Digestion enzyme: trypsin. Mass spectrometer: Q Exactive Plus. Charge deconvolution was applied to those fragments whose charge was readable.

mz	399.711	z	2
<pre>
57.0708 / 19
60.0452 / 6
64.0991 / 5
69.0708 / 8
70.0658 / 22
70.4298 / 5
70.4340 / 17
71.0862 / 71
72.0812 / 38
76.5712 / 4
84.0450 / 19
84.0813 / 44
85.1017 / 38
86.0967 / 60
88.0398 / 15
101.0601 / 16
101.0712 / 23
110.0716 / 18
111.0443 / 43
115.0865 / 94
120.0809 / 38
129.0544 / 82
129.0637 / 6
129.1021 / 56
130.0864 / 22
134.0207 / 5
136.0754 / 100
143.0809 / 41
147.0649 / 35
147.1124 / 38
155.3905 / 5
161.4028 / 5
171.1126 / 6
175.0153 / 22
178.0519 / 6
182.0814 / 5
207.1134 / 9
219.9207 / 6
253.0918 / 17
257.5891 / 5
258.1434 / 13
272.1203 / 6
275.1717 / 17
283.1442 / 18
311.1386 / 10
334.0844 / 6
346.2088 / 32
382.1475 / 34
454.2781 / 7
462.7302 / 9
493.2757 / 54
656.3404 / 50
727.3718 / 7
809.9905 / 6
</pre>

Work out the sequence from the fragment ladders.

The precursor's neutral mass is 797.407 Da, given m/z 399.711 and charge 2+.

y ladder, starting at 19.018 for water plus a proton, read from the C-terminus:
y1 147.1124: +128.0946 = K
y2 275.1717: +128.0593 = Q
y3 346.2088: +71.0371 = A
y4 493.2757: +147.0669 = F
y5 656.3404: +163.0647 = Y
y6 727.3718: +71.0314 = A
From the end of the y ladder to the whole peptide (MH+): 71.04 = A

The peptide that matches is AAYFAQK, with a calculated mass of 797.407 Da.

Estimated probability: 99%
Marked peaks:
147.1124  y1
275.1717  y2
346.2088  y3
493.2757  y4
656.3404  y5
727.3718  y6
143.0809  b2
129.1021  y1-H2O
130.0864  y1-NH3
258.1434  y2-NH3
115.0865  a2
84.0450  imm Q-NH3
84.0813  imm K-NH3
101.0712  imm Q
120.0809  imm F
136.0754  imm Y